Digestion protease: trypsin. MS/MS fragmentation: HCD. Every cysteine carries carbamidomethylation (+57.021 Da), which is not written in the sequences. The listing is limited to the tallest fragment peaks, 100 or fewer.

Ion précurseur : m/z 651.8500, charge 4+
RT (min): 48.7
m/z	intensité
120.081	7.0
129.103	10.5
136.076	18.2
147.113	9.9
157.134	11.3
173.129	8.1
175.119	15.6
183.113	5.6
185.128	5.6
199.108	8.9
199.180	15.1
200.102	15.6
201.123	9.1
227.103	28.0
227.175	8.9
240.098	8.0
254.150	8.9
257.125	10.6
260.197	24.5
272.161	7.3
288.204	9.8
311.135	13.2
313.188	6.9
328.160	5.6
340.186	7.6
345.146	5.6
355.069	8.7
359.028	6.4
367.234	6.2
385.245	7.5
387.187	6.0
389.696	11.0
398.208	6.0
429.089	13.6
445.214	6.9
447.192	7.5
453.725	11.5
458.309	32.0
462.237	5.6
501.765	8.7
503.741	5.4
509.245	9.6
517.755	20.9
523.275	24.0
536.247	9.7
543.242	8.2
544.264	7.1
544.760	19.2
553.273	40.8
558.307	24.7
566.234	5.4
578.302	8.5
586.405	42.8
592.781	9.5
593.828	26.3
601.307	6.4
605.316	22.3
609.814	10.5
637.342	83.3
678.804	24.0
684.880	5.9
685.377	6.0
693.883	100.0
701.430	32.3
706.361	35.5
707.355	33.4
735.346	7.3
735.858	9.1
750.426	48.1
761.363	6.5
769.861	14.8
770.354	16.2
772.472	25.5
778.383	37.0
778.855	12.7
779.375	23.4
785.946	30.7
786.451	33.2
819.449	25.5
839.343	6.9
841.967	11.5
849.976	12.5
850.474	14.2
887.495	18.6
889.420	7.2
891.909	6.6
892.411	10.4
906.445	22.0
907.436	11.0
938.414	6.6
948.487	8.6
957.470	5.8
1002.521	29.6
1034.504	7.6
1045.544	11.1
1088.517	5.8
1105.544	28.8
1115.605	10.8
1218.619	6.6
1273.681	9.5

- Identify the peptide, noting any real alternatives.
  LVHNNEAQQAIISALDDAN(deam)KGIIR (99%)

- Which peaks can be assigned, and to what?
  internal-AI-CO at 157.134, internal-IS-CO at 173.129, y1 at 175.119, internal-IS-H2O at 183.113, internal-AI at 185.128, internal-II-CO at 199.180, internal-AQ at 200.102, internal-IS at 201.123, internal-II at 227.175, internal-ISA-H2O at 254.150, internal-QQ at 257.125, internal-ISA at 272.161, y2 at 288.204, internal-QAI at 313.188, internal-AQQ at 328.160, internal-AIIS at 385.245, internal-SALD at 387.187, b7 2+ at 389.696, b8-NH3 2+ at 445.214, b8 2+ at 453.725, y4 at 458.309, y9 2+ at 501.765, b9-NH3 2+ at 509.245, b9 2+ at 517.755, b10-H2O 2+ at 544.264, b10-NH3 2+ at 544.760, b10 2+ at 553.273, y10 2+ at 558.307, b5 at 578.302, y5 at 586.405, y11 2+ at 593.828, b11-NH3 2+ at 601.307, b11 2+ at 609.814, y12 2+ at 637.342, y13-H2O 2+ at 684.880, y13-NH3 2+ at 685.377, y13 2+ at 693.883, y6 at 701.430, b6 at 707.355, y14 2+ at 750.426, b7-NH3 at 761.363, y7 at 772.472, b7 at 778.383, y15 2+ at 785.946, y15 2+ M+1 at 786.451, y16 2+ at 849.976, y16 2+ M+1 at 850.474, y8 at 887.495, b8-NH3 at 889.420, b8 at 906.445, y9 at 1002.521, b9 at 1034.504, b10-NH3 at 1088.517, b10 at 1105.544, y10 at 1115.605, b11 at 1218.619, y12 at 1273.681

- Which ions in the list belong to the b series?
  b5, b6, b7, b8, b9, b10 and b11.